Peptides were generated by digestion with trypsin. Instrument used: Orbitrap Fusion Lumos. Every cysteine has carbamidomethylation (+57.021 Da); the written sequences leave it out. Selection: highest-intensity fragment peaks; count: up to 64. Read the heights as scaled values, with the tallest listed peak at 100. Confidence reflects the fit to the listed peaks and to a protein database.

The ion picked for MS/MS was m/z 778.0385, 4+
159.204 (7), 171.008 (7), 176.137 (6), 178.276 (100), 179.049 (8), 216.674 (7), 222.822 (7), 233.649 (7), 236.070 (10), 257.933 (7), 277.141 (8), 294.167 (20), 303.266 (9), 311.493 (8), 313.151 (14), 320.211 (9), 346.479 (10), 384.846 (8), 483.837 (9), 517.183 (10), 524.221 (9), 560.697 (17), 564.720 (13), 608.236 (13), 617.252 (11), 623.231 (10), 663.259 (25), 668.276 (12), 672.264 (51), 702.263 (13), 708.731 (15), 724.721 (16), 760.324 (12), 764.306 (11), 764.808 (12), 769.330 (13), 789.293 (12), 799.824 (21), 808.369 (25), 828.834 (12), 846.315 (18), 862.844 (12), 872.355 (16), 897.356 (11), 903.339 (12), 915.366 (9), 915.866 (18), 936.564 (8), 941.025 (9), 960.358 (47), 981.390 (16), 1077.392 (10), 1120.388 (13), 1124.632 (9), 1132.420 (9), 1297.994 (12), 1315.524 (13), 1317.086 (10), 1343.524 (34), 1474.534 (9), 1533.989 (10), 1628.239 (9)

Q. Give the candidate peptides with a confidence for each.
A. HRPQSSDCCSQPSAGSSCCGGGSGQHSGGC
Match confidence: 99%
Runners-up: nothing close

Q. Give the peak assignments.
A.
179.049: y1
236.070: y2
277.141: b2-NH3
294.167: b2
313.151: internal PQS
517.183: y5
560.697: y12++
564.720: b9++
608.236: b10++
663.259: b11-H2O++
672.264: b11++
702.263: y7
764.306: b13++
764.808: b13++ isotope
789.293: y8
799.824: b14++
808.369: b7
846.315: y9
862.844: b16-H2O++
903.339: y10
915.366: b17++
915.866: b17++ isotope
960.358: y11
1120.388: y12
1132.420: b21++
1315.524: a11
1343.524: b11

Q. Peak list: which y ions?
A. y1, y2, y5, y7, y8, y9, y10, y11 and y12.